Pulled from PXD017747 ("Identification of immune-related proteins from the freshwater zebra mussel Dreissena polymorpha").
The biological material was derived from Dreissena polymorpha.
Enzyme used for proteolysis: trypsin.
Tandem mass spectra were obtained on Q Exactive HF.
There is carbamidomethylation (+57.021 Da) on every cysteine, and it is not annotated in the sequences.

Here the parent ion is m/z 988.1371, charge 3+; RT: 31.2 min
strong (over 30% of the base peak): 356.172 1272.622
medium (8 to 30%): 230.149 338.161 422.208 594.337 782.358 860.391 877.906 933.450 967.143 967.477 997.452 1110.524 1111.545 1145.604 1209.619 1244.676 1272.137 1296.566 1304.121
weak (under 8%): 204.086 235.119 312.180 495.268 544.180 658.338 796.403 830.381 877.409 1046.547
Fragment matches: 230.149 = y2-CH4SO; 235.119 = HP internal; 338.161 = b3-H2O; 356.172 = b3; 422.208 = y4; 495.268 = y5-CH4SO; 594.337 = y6-CH4SO; 658.338 = y6; 782.358 = b8; 860.391 = y8; 877.409 = b17 2+; 877.906 = b17 2+ M+1; 933.450 = y9-CH4SO; 997.452 = y9; 1046.547 = y10-CH4SO; 1110.524 = y10; 1145.604 = y11-CH4SO; 1209.619 = y11; 1244.676 = y12-CH4SO; 1296.566 = b13; 1304.121 = y25 2+
Putative peptide: FAHPQGGSPCAGEETKVVLHSDVHAGM(+15.99)K (90%)
PTMs: oxidation on M27
Molecular formula: C126H196N38O41S2
Precursor error: +1.1 ppm
Bond coverage: 9 of 27
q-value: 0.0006
Protein match: Uncharacterized protein (DPMN_089093, A0A9D4KVR5)
Residues: 107-134
Observed mass: 2961.389 Da